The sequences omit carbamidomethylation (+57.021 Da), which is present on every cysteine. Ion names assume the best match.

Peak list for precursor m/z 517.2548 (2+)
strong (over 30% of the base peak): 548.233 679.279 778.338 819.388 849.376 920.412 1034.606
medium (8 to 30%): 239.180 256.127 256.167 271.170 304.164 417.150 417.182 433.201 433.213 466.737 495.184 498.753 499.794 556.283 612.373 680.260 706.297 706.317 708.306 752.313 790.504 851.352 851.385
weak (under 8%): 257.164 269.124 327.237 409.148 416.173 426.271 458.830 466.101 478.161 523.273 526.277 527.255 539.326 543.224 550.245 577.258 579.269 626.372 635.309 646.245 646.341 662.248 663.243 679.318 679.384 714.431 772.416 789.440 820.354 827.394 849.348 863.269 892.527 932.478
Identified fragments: y2 (304.16); y3 (433.20); y6 (778.34); y7 (849.38); y8 (920.41); b3 (256.17); y3-NH3 (416.17)
Candidate peptides: {"LAAGCKEER": 0.90}
Modified residues: only the fixed ones
Chemical formula: C41H72N14O15S
Calculated monoisotopic mass: 1032.5022 Da
Precursor mass error: -6.9 ppm
Intensity explained: 29%
Stretches of unproven order: G4-K6, E8-R9

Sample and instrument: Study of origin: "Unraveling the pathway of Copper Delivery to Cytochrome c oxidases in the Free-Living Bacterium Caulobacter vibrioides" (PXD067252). Sampled organism(s): Caulobacter vibrioides NA1000. Conditions of this sample: strain: NA1000; material: whole cells. Digestion enzyme: trypsin. Mass spectrometer used: timsTOF Pro.